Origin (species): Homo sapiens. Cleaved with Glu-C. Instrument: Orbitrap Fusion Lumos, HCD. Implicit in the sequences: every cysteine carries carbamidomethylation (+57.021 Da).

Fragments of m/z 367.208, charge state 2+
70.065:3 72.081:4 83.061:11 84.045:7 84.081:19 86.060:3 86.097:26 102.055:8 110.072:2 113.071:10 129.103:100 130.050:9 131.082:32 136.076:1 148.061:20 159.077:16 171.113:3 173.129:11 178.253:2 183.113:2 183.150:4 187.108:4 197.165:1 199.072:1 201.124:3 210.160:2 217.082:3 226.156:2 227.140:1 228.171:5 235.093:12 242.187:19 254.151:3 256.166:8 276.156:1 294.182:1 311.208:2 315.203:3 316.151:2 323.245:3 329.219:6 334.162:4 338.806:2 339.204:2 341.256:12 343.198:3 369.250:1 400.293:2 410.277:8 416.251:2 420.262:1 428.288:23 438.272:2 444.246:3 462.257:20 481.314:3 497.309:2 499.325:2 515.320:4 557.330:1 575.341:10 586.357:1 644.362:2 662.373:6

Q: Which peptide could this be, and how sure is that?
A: ASLKVSE - very strong, 99%

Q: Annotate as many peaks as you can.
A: 148.061 y1, 235.093 y2, 334.162 y3, 462.257 y4, 575.341 y5, 662.373 y6, 159.077 b2, 499.325 b5, 586.357 b6, 130.050 y1-H2O, 217.082 y2-H2O, 316.151 y3-H2O, 444.246 y4-H2O, 557.330 y5-H2O, 644.362 y6-H2O, 254.151 b3-H2O, 481.314 b5-H2O, 131.082 a2, 311.208 int(SLK-H2O), 315.203 int(KVS), 329.219 int(SLK), 341.256 int(LKV), 428.288 int(SLKV), 72.081 immonium V, 84.045 immonium E-H2O, 84.081 immonium K-NH3, 86.097 immonium L/I, 102.055 immonium E

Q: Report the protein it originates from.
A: U3 small nucleolar RNA-associated protein 14 homolog A (UTP14A, Q9BVJ6), residues 67 to 73; number of other genes with the same peptide: 1.